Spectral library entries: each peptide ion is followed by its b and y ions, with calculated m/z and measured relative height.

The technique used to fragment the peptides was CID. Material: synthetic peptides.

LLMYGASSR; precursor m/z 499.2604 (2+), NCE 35
175.119 1 y1
227.175 37 b2
239.124 1 y5(2+)
262.151 3 y2
320.656 1 y6(2+)
349.183 9 y3
358.216 15 b3
386.176 27 y7(2+)
420.220 8 y4
442.718 3 y8(2+)
477.242 45 y5
521.279 11 b4
578.301 4 b5
640.305 52 y6
649.338 6 b6
736.370 4 b7
771.345 100 y7
823.402 1 b8
884.429 3 y8

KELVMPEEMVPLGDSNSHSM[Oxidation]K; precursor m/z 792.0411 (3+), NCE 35
258.145 4 b2
294.148 4 y2
301.173 2 b5(2+)
303.139 1 y5(2+)
360.161 2 y6(2+)
371.229 6 b3
381.180 10 y3
403.677 5 y7(2+)
414.220 3 b7(2+)
461.190 9 y8(2+)
470.297 17 b4
518.239 6 y4
544.262 9 b9(2+)
546.243 7 y10(2+)
593.796 11 b10(2+)
594.769 85 y11(2+)
601.338 29 b5
605.271 10 y5
642.322 12 b11(2+)
644.304 18 y12(2+)
698.391 10 b6
698.864 17 b12(2+)
709.824 12 y13(2+)
719.314 18 y6
727.375 26 b13(2+)
774.345 100 y14(2+)
784.889 5 b14(2+)
806.346 22 y7
827.433 7 b7
828.405 8 b15(2+)
838.866 9 y15(2+)
885.426 12 b16(2+)
887.393 61 y16(2+)
921.373 13 y8
952.913 44 y17(2+)
956.476 23 b8
978.395 20 y9
997.471 18 b18(2+)
1002.447 18 y18(2+)
1040.988 6 b19(2+)
1058.989 38 y19(2+)
1087.516 37 b9
1091.479 14 y10
1114.505 27 b20(2+)
1123.510 74 y20(2+)
1186.585 47 b10
1188.531 61 y11
1283.637 1 b11
1287.600 2 y12
1396.721 2 b12
1418.640 3 y13
1453.743 1 b13
1547.683 1 y14
1568.770 2 b14
1676.725 1 y15

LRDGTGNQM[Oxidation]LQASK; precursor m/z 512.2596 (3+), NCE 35
147.113 4 y1
153.095 1 y3(2+)
193.113 1 b3(2+)
217.124 2 y4(2+)
234.145 33 y2
270.192 5 b2
272.148 1 b5(2+)
273.666 5 y5(2+)
300.659 1 b6(2+)
305.182 70 y3
347.184 14 y6(2+)
357.680 17 b7(2+)
385.219 2 b3
411.213 47 y7(2+)
421.709 53 b8(2+)
433.241 59 y4
442.241 5 b4
468.234 19 y8(2+)
495.227 100 b9(2+)
496.745 10 y9(2+)
543.289 49 b5
546.325 91 y5
547.269 26 y10(2+)
551.769 21 b10(2+)
575.780 3 y11(2+)
600.310 20 b6
615.798 70 b11(2+)
633.293 17 y12(2+)
651.317 28 b12(2+)
693.360 68 y6
694.833 52 b13(2+)
711.344 2 y13(2+)
714.353 34 b7
821.419 14 y7
842.411 7 b8
935.461 1 y8
989.447 2 b9
992.483 1 y9
1102.531 1 b10

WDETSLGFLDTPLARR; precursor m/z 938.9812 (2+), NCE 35
302.114 1 b2
331.220 1 y2
402.257 1 y3
431.156 1 b3
471.280 1 y8(2+)
515.341 1 y4
532.204 1 b4
544.814 1 y9(2+)
573.325 3 y10(2+)
612.394 2 y5
619.236 1 b5
629.867 2 y11(2+)
673.383 3 y12(2+)
713.442 77 y6
723.907 19 y13(2+)
732.320 4 b6
788.428 100 y14(2+)
828.469 4 y7
845.942 3 y15(2+)
941.553 1 y8
1049.494 2 b9
1088.621 1 y9
1145.643 2 y10
1164.521 24 b10
1258.727 1 y11
1265.568 1 b11
1345.759 1 y12
1362.621 1 b12
1446.806 1 y13
1475.705 1 b13
1546.742 1 b14
1702.844 6 b15

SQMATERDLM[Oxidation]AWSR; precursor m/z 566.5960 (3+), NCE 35
175.119 1 y1
216.098 11 b2
260.137 1 y4(2+)
262.151 1 y2
333.655 1 y5(2+)
347.138 3 b3
390.197 2 y6(2+)
418.175 2 b4
447.711 1 y7(2+)
448.230 2 y3
460.201 1 b8(2+)
516.743 2 b9(2+)
519.223 4 b5
519.267 4 y4
525.761 1 y8(2+)
590.260 8 b10(2+)
590.282 8 y9(2+)
625.779 1 b11(2+)
640.806 17 y10(2+)
648.266 1 b6
666.303 4 y5
676.325 33 y11(2+)
718.818 1 b12(2+)
741.845 100 y12(2+)
762.334 1 b13(2+)
779.387 1 y6
804.367 1 b7
894.414 1 y7
919.394 1 b8
1032.478 1 b9
1050.515 1 y8
1179.513 1 b10
1179.557 1 y9
1250.550 1 b11

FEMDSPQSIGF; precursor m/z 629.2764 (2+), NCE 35
223.108 47 y2
277.118 7 b2
336.192 11 y3
408.159 8 b3
423.224 37 y4
523.186 22 b4
551.282 10 y5
610.218 100 b5
648.335 91 y6
707.271 9 b6
735.367 7 y7
835.329 44 b7
850.394 4 y8
922.361 29 b8
981.435 2 y9
1035.445 81 b9
1092.467 23 b10
1110.477 2 y10